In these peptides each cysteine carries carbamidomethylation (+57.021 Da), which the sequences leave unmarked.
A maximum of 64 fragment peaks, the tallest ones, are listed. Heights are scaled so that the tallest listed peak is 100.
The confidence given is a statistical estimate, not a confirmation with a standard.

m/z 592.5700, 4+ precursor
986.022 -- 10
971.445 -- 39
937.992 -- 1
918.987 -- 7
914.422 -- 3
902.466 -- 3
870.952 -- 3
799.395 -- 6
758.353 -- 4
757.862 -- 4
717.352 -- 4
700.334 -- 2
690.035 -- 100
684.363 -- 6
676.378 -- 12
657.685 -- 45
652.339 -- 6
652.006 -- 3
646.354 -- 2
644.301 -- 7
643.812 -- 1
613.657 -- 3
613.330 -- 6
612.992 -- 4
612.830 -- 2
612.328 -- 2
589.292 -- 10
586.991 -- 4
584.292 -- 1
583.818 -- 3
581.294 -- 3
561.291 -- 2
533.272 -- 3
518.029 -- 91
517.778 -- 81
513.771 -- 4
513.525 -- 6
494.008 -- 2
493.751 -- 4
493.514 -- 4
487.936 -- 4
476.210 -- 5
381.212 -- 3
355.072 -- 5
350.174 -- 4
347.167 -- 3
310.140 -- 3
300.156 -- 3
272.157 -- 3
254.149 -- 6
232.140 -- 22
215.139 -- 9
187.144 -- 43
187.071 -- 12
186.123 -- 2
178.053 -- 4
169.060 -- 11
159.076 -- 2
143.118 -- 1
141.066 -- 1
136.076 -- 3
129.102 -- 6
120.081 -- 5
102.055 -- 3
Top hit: EGIPPDQQRLIFAGKQLEDGR [secure, 99%]
Chemical formula: C103H167N31O33; Calculated mass: 2366.2343 Da; Mass error: +7.0 ppm; Explained intensity: 64%; Bonds covered: 10 of 20; Observed mass: 2366.251 Da; Order not shown by the fragments: E1-G2, P5-D6, Q7-A13, G14-K15, G20-R21
What each peak is:
986.022 -- 10 = y17^2+
971.445 -- 39 = ?
937.992 -- 1 = ?
918.987 -- 7 = ?
914.422 -- 3 = ?
902.466 -- 3 = y8
870.952 -- 3 = ?
799.395 -- 6 = ?
758.353 -- 4 = ?
757.862 -- 4 = ?
717.352 -- 4 = y6
700.334 -- 2 = ?
690.035 -- 100 = y18^3+
684.363 -- 6 = ?
676.378 -- 12 = ?
657.685 -- 45 = y17^3+
652.339 -- 6 = ?
652.006 -- 3 = ?
646.354 -- 2 = ?
644.301 -- 7 = ?
643.812 -- 1 = ?
613.657 -- 3 = ?
613.330 -- 6 = ?
612.992 -- 4 = ?
612.830 -- 2 = ?
612.328 -- 2 = ?
589.292 -- 10 = y5
586.991 -- 4 = y15^3+
584.292 -- 1 = ?
583.818 -- 3 = ?
581.294 -- 3 = ?
561.291 -- 2 = ?
533.272 -- 3 = ?
518.029 -- 91 = y18^4+ M+1
517.778 -- 81 = y18^4+
513.771 -- 4 = ?
513.525 -- 6 = ?
494.008 -- 2 = ?
493.751 -- 4 = ?
493.514 -- 4 = ?
487.936 -- 4 = ?
476.210 -- 5 = y4
381.212 -- 3 = ?
355.072 -- 5 = ?
350.174 -- 4 = y6-H2O^2+
347.167 -- 3 = y3
310.140 -- 3 = int PPD
300.156 -- 3 = b3
272.157 -- 3 = a3
254.149 -- 6 = ?
232.140 -- 22 = y2
215.139 -- 9 = ?
187.144 -- 43 = ?
187.071 -- 12 = b2
186.123 -- 2 = ?
178.053 -- 4 = ?
169.060 -- 11 = b2-H2O
159.076 -- 2 = a2
143.118 -- 1 = ?
141.066 -- 1 = ?
136.076 -- 3 = ?
129.102 -- 6 = ?
120.081 -- 5 = imm F
102.055 -- 3 = a1

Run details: The origin of the sample is Homo sapiens. Conditions of this sample: clinical group: acute myeloid leukemia; method: Q Exactive LC-MS/MS. Enzymatic digestion was performed using trypsin. How were the ions fragmented? By HCD.